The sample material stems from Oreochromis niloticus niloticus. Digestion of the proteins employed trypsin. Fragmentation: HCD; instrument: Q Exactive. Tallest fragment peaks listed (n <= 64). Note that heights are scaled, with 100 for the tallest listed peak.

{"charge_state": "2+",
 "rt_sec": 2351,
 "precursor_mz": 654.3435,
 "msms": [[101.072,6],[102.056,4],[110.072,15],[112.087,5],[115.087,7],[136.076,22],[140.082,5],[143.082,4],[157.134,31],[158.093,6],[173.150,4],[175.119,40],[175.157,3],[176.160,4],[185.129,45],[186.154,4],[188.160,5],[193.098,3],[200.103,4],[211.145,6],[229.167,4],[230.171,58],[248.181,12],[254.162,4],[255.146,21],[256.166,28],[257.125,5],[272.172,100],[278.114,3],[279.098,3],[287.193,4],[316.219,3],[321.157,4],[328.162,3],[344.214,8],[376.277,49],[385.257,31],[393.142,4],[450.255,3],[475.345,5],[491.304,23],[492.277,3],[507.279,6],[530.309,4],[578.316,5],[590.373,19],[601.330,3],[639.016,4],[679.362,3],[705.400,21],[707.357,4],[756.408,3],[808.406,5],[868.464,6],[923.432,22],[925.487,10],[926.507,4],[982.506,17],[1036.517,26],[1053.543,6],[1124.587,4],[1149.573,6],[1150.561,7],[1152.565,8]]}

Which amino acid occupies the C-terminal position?
Residue: arginine (R).

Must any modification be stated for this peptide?
Yes, the peptide carries a TMT 6/10/11-plex tag on the N-terminus.

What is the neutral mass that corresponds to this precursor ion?
Computed: 1306.672 Da. Method: (m/z − 1.00728) × 2.

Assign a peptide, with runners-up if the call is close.
1. [+229.1629]-NYAETDLPR [99%]

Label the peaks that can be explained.
102.056 (imm. E); 112.087 (imm. R-NH3); 136.076 (imm. Y); 158.093 (y1-NH3); 175.119 (y1); 230.171 (whole tag); 254.162 (y2-H2O); 255.146 (y2-NH3); 272.172 (y2); 316.219 (a1); 344.214 (b1); 385.257 (y3); 507.279 (b2); 578.316 (b3); 601.330 (y5); 679.362 (a4); 707.357 (b4); 808.406 (b5); 923.432 (b6); 1036.517 (b7)

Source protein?
Selenocysteine-specific elongation factor (EEFSEC, A0A669FAC3), residues 450 to 458.

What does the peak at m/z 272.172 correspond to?
Ion y2 is the peak at m/z 272.172: the last 2 residues (PR), charge 1+.

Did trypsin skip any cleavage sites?
No, none.